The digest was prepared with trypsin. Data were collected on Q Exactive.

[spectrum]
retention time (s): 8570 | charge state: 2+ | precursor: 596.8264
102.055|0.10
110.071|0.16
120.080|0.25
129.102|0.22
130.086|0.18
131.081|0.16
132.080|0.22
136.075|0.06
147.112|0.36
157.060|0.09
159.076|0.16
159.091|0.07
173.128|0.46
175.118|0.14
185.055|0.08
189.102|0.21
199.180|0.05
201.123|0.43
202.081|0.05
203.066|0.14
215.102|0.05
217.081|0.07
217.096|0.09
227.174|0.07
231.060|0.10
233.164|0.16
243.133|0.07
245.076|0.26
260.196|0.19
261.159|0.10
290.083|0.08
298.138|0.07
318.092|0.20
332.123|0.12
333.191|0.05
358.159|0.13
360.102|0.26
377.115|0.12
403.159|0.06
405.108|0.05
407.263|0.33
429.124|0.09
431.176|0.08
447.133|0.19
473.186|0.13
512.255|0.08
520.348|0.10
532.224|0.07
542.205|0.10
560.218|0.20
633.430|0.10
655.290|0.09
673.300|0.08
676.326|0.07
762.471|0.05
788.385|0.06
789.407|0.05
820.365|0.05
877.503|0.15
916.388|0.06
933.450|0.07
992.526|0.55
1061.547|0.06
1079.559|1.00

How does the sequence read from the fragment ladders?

The uncharged mass of the precursor at m/z 596.8264 (2+) is 1191.638 Da.

y series, C-terminal end first, starting from the mass of water plus a proton (19.018):
y1 147.112: +128.094 = K
y2 260.196: +113.084 = L/I
y3 407.263: +147.067 = F
y4 520.348: +113.085 = L/I
y5 633.430: +113.082 = L/I
y6 762.471: +129.041 = E
y7 877.503: +115.032 = D
y8 992.526: +115.023 = D
y9 1079.559: +87.033 = S
MH+ - last y ion: 113.09 = L/I

b ions: N-terminus first, starting mass one proton (1.007):
b2 201.123: +200.116 = a gap consistent with L/I + S, or T + V
b4 431.176: +230.053 = maybe D + D
b5 560.218: +129.042 = E
b6 673.300: +113.082 = L/I
b8 933.450: +260.150 = a gap consistent with F + L/I
Subtract the last b ion from the whole peptide (MH+, less water): 241.18 = a gap consistent with K + L/I

Peptide matched to the spectrum: ISDDELIFIK, computed mass 1191.639 Da. The steps do not tell L from I, so the letters chosen there are not shown by the ladders.

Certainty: very high
Explained peaks: 102.055: imm(E); 120.080: imm(F); 129.102: y1-H2O; 130.086: y1-NH3; 147.112: y1; 173.128: a2; 185.055: int. SD-H2O; 199.180: int. LI-CO; 201.123: b2; 203.066: int. SD; 217.081: int. DE-CO; 227.174: int. LI; 231.060: int. DD; 233.164: int. IF-CO; 243.133: int. EL; 245.076: int. DE; 260.196: y2; 261.159: int. IF; 298.138: b3-H2O; 318.092: int. SDD; 358.159: int. DEL; 360.102: int. DDE; 407.263: y3; 431.176: b4; 447.133: int. SDDE; 473.186: int. DDEL; 520.348: y4; 532.224: a5; 542.205: b5-H2O; 560.218: b5; 633.430: y5; 655.290: b6-H2O; 673.300: b6; 762.471: y6; 877.503: y7; 933.450: b8; 992.526: y8; 1061.547: y9-H2O; 1079.559: y9